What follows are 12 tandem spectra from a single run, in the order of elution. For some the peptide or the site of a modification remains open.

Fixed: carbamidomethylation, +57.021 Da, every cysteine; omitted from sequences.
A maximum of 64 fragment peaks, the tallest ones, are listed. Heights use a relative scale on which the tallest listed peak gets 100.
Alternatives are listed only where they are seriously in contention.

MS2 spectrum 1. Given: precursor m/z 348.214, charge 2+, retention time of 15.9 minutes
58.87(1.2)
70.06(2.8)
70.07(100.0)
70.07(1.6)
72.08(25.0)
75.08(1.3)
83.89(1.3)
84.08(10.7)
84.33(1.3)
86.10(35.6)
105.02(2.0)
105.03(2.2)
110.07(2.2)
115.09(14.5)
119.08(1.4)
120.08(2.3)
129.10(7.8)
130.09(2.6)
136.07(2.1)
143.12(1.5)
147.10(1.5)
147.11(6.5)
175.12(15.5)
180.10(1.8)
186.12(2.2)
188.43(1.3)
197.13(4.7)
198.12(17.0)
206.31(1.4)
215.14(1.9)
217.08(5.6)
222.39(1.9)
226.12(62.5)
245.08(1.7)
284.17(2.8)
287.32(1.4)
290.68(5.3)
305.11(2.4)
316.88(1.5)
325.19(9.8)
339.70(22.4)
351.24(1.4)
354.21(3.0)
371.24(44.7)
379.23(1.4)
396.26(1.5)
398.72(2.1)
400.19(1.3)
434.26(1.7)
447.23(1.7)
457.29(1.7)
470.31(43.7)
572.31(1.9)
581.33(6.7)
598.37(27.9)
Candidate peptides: unassigned

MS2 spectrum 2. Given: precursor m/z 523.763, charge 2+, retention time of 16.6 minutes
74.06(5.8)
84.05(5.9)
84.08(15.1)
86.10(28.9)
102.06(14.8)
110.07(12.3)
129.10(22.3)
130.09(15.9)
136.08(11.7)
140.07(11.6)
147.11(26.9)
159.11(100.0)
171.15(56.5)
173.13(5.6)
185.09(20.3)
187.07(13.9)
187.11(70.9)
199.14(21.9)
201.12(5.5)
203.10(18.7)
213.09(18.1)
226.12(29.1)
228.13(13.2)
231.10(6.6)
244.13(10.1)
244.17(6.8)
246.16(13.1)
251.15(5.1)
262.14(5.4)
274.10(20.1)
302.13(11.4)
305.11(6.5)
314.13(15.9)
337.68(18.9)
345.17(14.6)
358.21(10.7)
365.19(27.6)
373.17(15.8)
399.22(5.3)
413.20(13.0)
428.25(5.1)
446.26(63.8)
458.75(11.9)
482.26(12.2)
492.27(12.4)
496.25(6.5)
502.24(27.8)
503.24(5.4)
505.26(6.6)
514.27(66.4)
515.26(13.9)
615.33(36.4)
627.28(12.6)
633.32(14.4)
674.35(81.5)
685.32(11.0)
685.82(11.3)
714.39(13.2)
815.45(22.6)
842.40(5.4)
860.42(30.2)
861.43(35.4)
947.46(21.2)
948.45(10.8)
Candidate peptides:
#1 VSGEPMPTTK [95%]
What each peak is: imm. T 74.06, imm. E-H2O 84.05, imm. K-NH3 84.08, imm. E 102.06, y1-H2O 129.10, y1-NH3 130.09, y1 147.11, a2 159.11, b2 187.11, b3-H2O 226.12, b3 244.13, internal SGE 274.10, y6++ 337.68, a4 345.17, b4 373.17, y4-H2O 428.25, y4 446.26, y6 674.35, y8 860.42, y9 947.46

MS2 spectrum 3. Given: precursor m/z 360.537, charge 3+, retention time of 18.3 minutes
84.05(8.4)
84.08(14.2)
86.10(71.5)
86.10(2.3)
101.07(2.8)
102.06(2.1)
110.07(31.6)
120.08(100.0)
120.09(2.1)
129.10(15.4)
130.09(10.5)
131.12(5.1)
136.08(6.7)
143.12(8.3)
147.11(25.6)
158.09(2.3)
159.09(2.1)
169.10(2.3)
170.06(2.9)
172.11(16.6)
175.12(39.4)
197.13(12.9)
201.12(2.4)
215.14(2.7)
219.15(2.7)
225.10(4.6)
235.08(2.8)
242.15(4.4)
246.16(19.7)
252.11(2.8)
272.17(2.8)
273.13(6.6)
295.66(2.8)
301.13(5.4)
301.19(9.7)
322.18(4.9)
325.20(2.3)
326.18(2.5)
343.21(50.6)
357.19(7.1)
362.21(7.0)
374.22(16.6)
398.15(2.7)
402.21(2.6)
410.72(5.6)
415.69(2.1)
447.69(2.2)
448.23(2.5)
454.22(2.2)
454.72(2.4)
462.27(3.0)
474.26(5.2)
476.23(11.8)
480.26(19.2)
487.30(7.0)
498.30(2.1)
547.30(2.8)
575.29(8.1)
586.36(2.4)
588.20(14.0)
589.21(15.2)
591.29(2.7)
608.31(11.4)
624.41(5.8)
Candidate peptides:
#1 ELNHVLQAR [98%]
What each peak is: imm. E-H2O 84.05, imm. L/I 86.10, imm. Q 101.07, a1 102.06, imm. H 110.07, y1-NH3 158.09, y1 175.12, a2 215.14, y2 246.16, y3-NH3 357.19, y6++ 362.21, y3 374.22, y7-NH3++ 410.72, b4-H2O 476.23, y4 487.30, b5-H2O 575.29, y5 586.36

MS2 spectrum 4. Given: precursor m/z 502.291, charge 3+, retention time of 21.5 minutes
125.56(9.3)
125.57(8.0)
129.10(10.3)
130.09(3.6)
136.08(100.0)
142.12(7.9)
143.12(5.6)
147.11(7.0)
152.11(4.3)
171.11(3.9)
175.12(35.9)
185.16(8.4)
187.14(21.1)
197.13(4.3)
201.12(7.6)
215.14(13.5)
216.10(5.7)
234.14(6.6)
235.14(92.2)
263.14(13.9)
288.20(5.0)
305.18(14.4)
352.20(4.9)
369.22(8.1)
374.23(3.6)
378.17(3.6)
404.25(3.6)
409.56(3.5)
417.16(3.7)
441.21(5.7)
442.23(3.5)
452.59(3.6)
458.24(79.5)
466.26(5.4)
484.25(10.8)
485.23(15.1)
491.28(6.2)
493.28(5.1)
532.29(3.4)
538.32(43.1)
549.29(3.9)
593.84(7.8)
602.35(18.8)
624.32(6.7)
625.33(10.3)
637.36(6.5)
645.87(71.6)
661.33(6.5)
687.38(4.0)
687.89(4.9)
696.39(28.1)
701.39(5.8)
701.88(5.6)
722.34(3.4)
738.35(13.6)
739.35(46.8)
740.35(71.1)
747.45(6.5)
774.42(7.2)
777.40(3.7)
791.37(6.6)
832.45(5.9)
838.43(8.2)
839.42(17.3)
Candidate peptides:
#1 LTSQATRPPAIPPR [95%]
What each peak is: y1 175.12, a2 187.14, b2-H2O 197.13, b2 215.14, y3-NH3 352.20, y3 369.22, y7++ 374.23, y10++ 538.32, y11-NH3++ 593.84, y11++ 602.35, y12-NH3++ 637.36, y12++ 645.87, y13-H2O++ 687.38, y13-NH3++ 687.89, y13++ 696.39, y7 747.45

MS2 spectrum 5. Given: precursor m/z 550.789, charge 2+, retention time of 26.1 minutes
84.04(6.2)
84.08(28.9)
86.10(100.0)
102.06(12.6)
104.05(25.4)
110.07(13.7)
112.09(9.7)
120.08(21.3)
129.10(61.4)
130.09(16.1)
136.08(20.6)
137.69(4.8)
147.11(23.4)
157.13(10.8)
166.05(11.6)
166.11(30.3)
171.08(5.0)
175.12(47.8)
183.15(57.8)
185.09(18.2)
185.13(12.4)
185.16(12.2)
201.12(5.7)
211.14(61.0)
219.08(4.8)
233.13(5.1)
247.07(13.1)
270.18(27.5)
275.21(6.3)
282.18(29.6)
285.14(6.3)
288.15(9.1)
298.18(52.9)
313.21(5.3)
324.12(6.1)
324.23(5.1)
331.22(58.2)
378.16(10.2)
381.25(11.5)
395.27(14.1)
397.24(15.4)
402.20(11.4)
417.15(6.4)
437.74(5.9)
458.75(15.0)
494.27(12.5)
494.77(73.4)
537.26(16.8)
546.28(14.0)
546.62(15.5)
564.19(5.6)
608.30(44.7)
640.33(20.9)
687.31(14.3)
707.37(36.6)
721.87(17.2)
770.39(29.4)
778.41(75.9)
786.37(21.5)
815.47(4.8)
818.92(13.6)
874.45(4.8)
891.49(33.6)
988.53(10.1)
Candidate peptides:
#1 [Acetyl]-AAIVEEDRR [95%]
What each peak is: imm. E-H2O 84.04, imm. L/I 86.10, imm. E 102.06, imm. R-NH3 112.09, y1 175.12, b2 185.09, a3 270.18, y4++ 288.15, b3 298.18, y2-H2O 313.21, y2 331.22, b4 397.24, y6++ 402.20, y7++ 458.75, y8++ 494.27, y5-NH3 687.31, y6-NH3 786.37
Likely also present: IPIAVATSSSR, 2+, precursor 551.32. Ions: b2 211.14, b3 324.23, b4 395.27, y5 537.26, y6 608.30, y7 707.37, y8 778.41, y9 891.49

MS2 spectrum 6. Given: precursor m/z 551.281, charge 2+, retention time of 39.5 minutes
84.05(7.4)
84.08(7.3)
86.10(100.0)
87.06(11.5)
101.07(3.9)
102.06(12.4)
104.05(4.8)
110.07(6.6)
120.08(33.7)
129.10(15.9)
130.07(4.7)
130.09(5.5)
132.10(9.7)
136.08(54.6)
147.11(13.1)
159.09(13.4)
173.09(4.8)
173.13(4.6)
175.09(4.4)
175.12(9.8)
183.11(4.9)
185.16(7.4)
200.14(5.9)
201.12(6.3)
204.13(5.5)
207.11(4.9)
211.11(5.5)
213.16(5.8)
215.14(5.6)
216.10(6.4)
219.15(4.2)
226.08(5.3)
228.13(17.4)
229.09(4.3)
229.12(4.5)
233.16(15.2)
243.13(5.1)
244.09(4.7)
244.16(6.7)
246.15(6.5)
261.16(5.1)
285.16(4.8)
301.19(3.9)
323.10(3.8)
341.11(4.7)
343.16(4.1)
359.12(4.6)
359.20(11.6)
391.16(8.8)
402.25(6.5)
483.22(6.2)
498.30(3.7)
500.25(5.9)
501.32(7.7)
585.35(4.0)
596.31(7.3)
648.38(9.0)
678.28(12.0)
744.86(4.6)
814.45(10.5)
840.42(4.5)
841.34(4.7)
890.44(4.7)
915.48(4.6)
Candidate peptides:
#1 LNTNGIENNL [70%]
What each peak is: imm. E-H2O 84.05, imm. L/I 86.10, imm. N 87.06, imm. E 102.06, y1 132.10, a2 200.14, b2-NH3 211.11, b2 228.13, y2-NH3 229.12, y2 246.15, internal NGI 285.16, a3 301.19, y3-NH3 343.16, b5-NH3 483.22, b5 500.25, b6-NH3 596.31

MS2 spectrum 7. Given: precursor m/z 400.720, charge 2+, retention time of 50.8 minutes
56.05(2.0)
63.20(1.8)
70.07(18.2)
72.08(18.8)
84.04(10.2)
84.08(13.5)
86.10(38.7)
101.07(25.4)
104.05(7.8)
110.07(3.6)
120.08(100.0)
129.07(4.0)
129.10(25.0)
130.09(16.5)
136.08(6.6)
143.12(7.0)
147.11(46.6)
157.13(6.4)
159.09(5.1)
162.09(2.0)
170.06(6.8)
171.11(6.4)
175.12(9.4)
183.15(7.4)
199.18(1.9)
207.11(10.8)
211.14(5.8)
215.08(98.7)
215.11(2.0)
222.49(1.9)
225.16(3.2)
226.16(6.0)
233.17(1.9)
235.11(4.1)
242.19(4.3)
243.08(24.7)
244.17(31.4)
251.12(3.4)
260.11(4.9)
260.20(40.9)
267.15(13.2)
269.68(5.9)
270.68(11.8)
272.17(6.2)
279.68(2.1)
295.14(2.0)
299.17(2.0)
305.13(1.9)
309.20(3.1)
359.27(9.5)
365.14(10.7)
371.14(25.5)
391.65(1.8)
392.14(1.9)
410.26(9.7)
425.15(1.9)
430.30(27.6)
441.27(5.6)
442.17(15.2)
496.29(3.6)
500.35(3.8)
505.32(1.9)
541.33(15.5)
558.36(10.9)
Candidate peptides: no reliable match

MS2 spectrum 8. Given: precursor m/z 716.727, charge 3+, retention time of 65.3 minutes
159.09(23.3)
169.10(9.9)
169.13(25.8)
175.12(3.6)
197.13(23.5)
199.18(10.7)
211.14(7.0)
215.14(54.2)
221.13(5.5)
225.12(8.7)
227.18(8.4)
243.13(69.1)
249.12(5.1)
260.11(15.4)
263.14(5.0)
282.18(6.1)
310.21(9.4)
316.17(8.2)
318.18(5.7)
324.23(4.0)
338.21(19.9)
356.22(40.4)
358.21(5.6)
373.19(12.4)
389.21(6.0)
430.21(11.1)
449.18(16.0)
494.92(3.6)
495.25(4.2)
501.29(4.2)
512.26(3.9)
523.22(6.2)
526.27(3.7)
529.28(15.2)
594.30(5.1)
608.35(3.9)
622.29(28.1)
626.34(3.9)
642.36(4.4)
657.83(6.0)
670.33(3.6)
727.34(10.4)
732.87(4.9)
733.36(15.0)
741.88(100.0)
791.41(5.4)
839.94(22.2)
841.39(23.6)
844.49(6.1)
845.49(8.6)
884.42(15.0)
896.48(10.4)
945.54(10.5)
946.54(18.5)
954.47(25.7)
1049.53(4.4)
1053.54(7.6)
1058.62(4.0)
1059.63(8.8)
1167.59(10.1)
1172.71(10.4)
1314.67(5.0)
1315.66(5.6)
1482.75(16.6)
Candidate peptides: unknown

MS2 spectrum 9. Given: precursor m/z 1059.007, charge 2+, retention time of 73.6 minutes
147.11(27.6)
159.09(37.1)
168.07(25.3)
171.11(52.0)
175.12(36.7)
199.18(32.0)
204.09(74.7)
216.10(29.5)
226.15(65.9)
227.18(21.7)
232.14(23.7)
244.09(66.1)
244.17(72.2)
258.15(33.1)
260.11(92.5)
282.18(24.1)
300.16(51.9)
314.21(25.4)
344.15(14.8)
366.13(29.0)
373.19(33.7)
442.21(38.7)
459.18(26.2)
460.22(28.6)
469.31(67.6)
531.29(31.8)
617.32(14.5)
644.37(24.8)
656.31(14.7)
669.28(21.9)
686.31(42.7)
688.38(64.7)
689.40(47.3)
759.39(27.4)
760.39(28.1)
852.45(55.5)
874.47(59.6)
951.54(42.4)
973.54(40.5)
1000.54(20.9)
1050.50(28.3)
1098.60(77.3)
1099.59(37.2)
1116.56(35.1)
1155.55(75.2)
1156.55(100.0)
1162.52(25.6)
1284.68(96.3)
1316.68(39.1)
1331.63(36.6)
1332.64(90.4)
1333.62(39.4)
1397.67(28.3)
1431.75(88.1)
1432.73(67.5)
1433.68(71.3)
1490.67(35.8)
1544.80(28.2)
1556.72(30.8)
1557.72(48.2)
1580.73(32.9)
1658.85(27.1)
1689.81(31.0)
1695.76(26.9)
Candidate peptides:
#1 GLEVDLGTGLTFEEVCYSK [85%]
What each peak is: y1 147.11, b2 171.11, b3 300.16, y5 656.31, p-NH3++ 1050.50, y9 1162.52, b13 1332.64, y12 1433.68, y13 1490.67

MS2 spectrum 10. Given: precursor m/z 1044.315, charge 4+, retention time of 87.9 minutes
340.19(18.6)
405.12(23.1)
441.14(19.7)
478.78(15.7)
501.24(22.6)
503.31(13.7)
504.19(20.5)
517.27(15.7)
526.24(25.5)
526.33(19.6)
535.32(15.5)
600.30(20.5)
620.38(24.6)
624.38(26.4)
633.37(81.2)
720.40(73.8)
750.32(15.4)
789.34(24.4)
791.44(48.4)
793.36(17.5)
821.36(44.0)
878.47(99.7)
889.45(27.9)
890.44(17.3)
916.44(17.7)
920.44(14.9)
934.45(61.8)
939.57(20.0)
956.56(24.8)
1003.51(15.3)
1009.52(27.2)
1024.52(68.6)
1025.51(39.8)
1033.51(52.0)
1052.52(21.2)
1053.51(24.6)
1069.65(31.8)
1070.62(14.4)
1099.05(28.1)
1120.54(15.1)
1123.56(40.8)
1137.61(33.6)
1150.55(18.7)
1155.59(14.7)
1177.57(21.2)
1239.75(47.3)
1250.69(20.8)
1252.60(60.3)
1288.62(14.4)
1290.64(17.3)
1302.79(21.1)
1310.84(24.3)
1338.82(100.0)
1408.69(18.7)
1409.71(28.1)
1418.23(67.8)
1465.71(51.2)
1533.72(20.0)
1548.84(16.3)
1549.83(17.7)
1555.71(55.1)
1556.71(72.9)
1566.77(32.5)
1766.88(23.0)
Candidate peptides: no reliable match
Several fragments fit a peptide of similar m/z: LCGSGFQAIVSGLQDIETGCAEISLTGGVENMSASPYVVR, 4+, precursor 1044.01. Ions: y5 633.37, y6 720.40, b7 750.32, y7 791.44, b8 821.36, y8 878.47, b9 934.45, y9 1009.52, b10 1033.51, b11 1120.54, y10 1123.56, b12 1177.57, y11 1252.60, b13 1290.64, y13 1408.69, y14 1465.71, y15 1566.77, y17 1766.88

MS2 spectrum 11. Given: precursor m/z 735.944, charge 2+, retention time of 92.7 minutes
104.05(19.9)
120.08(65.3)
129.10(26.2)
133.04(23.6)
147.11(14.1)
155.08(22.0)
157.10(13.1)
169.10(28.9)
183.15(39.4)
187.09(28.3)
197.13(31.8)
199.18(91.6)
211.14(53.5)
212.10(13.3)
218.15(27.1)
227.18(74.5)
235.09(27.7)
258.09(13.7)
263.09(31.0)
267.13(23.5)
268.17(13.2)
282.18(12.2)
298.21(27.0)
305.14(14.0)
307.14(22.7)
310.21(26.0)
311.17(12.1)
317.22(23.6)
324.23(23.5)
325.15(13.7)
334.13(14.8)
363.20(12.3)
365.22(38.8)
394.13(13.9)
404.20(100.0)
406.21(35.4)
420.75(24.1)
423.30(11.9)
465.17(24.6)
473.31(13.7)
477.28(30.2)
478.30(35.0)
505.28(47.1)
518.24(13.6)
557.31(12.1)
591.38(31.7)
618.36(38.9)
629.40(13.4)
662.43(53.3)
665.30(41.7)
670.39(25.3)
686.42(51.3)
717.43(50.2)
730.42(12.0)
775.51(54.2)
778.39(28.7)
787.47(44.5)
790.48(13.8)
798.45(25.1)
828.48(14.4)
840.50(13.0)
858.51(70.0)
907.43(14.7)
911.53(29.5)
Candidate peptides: no confident match

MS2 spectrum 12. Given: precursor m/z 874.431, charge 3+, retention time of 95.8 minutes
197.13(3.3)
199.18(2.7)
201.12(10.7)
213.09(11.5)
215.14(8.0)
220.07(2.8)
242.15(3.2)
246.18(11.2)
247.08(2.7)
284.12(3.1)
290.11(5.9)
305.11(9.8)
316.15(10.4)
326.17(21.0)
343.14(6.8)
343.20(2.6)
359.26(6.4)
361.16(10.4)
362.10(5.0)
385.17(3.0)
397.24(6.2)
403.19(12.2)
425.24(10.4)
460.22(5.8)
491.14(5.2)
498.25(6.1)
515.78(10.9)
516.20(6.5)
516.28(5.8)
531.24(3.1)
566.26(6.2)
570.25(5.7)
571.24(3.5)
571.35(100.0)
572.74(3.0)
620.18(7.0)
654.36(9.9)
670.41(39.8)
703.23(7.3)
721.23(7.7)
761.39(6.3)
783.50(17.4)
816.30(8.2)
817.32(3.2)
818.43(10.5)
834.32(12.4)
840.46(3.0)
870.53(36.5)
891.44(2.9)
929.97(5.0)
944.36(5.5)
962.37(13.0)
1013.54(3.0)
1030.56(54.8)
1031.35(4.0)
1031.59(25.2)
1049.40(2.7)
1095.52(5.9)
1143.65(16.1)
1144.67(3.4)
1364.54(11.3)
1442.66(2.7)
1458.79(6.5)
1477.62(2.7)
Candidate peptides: not identified

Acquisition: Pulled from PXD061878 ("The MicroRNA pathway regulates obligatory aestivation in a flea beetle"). This sample is of Psylliodes chrysocephalus origin. Conditions of this sample: material: whole body, adult females (pool of 4). Protein digestion was performed with trypsin. The peptide ions were fragmented by HCD; the mass spectrometer was Q Exactive.